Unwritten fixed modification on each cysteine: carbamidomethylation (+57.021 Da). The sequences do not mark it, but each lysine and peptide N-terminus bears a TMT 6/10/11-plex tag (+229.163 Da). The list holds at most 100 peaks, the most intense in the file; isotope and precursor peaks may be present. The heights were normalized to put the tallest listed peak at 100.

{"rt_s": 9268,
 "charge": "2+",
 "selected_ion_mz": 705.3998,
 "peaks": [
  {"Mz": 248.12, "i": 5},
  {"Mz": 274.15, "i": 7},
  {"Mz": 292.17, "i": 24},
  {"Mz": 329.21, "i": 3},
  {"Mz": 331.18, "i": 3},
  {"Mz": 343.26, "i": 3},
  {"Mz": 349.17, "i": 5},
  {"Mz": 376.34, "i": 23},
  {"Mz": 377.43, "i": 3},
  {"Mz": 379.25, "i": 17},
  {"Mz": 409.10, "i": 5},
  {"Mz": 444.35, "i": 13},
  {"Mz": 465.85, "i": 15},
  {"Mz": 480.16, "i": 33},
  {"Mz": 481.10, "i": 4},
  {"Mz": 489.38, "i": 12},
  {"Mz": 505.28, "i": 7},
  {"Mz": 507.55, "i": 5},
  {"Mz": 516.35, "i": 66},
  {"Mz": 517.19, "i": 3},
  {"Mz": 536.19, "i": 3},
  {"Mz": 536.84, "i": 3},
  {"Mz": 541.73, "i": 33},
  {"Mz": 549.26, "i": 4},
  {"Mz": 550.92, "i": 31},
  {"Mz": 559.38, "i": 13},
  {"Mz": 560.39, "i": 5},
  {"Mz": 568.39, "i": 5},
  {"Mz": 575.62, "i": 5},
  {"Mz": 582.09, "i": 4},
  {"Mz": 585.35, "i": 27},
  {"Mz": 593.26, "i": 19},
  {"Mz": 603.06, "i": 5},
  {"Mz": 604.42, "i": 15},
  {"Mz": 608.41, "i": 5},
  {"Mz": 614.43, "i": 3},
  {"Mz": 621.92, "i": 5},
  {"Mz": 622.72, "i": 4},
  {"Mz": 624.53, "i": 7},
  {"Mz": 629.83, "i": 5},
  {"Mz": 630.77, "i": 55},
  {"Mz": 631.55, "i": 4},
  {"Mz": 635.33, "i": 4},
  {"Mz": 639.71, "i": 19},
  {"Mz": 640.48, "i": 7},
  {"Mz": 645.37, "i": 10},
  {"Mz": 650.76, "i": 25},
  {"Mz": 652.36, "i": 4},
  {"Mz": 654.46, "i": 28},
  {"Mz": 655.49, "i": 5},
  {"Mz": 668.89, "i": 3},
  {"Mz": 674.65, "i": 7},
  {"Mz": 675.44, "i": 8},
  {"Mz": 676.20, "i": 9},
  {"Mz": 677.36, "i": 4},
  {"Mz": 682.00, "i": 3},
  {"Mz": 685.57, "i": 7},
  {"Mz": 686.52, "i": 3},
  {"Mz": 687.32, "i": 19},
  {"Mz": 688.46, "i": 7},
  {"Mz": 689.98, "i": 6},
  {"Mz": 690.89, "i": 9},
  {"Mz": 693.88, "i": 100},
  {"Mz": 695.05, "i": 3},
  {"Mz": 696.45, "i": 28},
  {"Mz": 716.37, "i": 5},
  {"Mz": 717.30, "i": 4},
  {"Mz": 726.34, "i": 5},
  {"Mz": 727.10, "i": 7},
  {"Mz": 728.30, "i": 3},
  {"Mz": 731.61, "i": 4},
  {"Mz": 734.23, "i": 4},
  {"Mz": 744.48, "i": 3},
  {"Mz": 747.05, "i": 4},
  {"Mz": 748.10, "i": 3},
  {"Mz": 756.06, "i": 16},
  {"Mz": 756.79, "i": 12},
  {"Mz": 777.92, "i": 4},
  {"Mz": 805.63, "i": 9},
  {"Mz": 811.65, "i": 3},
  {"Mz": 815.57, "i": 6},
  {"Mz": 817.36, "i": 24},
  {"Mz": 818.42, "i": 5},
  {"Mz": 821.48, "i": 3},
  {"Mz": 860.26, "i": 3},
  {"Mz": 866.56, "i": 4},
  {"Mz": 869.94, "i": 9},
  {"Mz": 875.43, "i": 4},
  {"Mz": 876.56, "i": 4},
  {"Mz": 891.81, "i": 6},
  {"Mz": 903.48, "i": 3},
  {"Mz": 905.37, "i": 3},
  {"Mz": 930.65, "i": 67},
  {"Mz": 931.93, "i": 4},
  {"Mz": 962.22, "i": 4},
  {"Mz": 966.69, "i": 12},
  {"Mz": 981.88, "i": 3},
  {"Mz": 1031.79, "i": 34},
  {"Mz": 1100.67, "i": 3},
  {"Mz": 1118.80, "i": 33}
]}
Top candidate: ITPIYLTSCL, almost certain, 99%
Chemical formula: C62[13C]4H109N12[15N]O18S
Calculated monoisotopic mass: 1408.7839 Da
Mass error: +0.8 ppm
Explained intensity: 31%
Bond coverage: 7 of 9
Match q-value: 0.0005
Source protein: Tenascin (PAPYR_951, A0ABQ8UT77)
Measured neutral mass: 1408.785 Da
Peptide ends: one end was not made by the enzyme
Order taken from the database: P3-I4, C9-L10
Labelled peaks: 930.65 (b6); 1031.79 (b7); 480.16 (y4); 1118.80 (b8); 654.46 (b4); 696.45 (precursor-H2O^2+); 292.17 (y2); 817.36 (b5); 593.26 (y5); 379.25 (y3); 444.35 (b2); 966.69 (y8); 274.15 (y2-H2O); 655.49 (b4 isotope); 818.42 (b5 isotope); 481.10 (y4 isotope); 1100.67 (b8-H2O); 343.26 (b1)

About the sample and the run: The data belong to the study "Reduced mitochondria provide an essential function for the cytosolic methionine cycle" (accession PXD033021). This one is from Paratrimastix pyriformis. Digestion was done with trypsin. MS2 spectra: CID, acquired on Orbitrap Fusion. Fragment tolerance: 0.5 m/z.